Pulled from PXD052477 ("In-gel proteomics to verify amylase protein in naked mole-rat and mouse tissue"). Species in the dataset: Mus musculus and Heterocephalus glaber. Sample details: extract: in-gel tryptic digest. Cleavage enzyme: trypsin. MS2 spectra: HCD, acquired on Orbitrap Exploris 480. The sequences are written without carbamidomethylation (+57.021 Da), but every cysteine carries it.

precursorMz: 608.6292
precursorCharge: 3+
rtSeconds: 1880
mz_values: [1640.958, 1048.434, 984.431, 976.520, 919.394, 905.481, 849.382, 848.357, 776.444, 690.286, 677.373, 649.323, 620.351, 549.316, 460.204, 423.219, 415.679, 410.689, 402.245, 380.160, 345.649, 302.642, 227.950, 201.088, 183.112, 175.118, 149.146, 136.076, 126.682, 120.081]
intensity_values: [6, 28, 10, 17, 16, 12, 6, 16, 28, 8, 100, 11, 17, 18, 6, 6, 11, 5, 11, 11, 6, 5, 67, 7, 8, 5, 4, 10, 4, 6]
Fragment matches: 175.12 (y1), 402.25 (y3), 549.32 (y4), 620.35 (y5), 677.37 (y6), 776.44 (y7), 905.48 (y8), 976.52 (y9), 690.29 (b5), 345.65 (b5 2+), 848.36 (b7), 919.39 (b8), 460.20 (b8 2+), 1048.43 (b9), 380.16 (b6-H2O 2+), 415.68 (b7-H2O 2+), 201.09 (internal AE), 120.08 (immonium F)
Leading candidate: EREQM(ox)SAAEVGAFVQR (prob. 99%)
Mods: oxidation on M5
Calculated monoisotopic mass: 1822.8632 Da
Share of listed intensity explained: 69%
Observed mass: 1822.866 Da